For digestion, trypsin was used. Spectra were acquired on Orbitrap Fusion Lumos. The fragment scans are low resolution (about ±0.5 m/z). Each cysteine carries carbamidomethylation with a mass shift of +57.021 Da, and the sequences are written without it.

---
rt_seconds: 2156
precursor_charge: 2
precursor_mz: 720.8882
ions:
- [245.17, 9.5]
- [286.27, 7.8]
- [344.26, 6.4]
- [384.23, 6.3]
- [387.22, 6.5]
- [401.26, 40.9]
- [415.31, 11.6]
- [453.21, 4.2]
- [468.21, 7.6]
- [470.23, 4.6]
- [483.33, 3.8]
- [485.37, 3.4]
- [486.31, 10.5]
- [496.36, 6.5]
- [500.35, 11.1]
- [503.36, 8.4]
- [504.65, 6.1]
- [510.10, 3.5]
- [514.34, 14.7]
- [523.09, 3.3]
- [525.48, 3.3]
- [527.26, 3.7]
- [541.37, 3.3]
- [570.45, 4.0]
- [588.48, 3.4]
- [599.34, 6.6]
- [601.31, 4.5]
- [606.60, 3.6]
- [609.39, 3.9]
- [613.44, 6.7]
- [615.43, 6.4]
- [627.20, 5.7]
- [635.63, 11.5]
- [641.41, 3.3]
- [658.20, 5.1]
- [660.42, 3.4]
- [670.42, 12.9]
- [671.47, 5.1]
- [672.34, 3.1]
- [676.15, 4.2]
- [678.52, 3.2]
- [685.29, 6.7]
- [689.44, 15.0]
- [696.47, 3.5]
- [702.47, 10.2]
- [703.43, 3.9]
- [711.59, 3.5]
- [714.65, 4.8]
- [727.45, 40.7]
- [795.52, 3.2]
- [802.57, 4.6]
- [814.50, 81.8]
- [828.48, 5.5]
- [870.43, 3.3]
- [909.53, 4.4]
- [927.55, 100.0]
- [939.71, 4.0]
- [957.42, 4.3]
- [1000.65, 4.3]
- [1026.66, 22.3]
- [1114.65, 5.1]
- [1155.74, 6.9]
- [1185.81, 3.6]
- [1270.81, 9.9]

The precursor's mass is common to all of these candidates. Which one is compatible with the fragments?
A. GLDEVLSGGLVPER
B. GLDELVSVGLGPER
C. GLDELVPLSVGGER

(A)

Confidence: confident
Peak annotations:
401.26 y_3+
500.35 y_4+
613.44 y_5+
670.42 y_6+
727.45 y_7+
814.50 y_8+
927.55 y_9+
1026.66 y_10+
1155.74 y_11+
1270.81 y_12+
415.31 b_4+
514.34 b_5+
828.48 b_9+
384.23 y_3-NH3+
483.33 y_4-NH3+
909.53 y_9-H2O+
496.36 b_5-H2O+
609.39 b_6-H2O+
696.47 b_7-H2O+
387.22 a_4+
486.31 a_5+
599.34 a_6+
671.47 y_6+ isotope